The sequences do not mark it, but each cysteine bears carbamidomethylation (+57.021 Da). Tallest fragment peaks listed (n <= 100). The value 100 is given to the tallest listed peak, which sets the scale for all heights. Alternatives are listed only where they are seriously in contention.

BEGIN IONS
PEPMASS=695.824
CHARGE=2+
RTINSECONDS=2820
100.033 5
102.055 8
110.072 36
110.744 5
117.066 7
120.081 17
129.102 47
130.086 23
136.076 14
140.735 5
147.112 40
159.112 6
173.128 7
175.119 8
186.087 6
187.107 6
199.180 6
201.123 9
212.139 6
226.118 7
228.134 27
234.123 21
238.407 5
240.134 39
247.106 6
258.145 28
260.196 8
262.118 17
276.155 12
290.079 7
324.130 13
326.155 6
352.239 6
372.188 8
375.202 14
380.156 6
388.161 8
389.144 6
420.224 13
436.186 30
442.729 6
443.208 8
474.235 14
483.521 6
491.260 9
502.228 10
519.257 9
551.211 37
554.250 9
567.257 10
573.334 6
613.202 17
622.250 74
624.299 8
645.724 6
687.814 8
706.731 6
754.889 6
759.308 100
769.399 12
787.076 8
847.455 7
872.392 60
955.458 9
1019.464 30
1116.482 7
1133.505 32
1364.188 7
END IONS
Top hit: GSINFLHADCEK
Assignment confidence: very strong
Chemical formula: C59H91N17O20S
Backbone bonds with an ion: 9 of 11
Measured neutral mass: 1389.633 Da
Fragment annotation:
| m/z | ion |
|---|---|
| 102.055 | immonium E |
| 110.072 | immonium H |
| 117.066 | a2 |
| 120.081 | immonium F |
| 129.102 | y1-18 |
| 130.086 | y1-17 |
| 147.112 | y1 |
| 173.128 | int SI-28 |
| 201.123 | int SI |
| 228.134 | int IN |
| 234.123 | int NF-28 |
| 240.134 | b3-18 |
| 258.145 | b3 |
| 262.118 | int NF |
| 276.155 | y2 |
| 290.079 | int CE |
| 324.130 | int HAD |
| 372.188 | b4 |
| 375.202 | int INF |
| 380.156 | y6^2+ |
| 436.186 | y3 |
| 491.260 | a5 |
| 502.228 | b5-17 |
| 519.257 | b5 |
| 551.211 | y4 |
| 567.257 | y9^2+ |
| 622.250 | y5 |
| 759.308 | y6 |
| 769.399 | b7 |
| 872.392 | y7 |
| 955.458 | b9 |
| 1019.464 | y8 |
| 1116.482 | y9-17 |
| 1133.505 | y9 |

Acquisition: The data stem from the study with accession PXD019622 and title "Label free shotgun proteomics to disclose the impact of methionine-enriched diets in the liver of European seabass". Biological source: Dicentrarchus labrax. Protein cleavage by trypsin. Instrument: Q Exactive.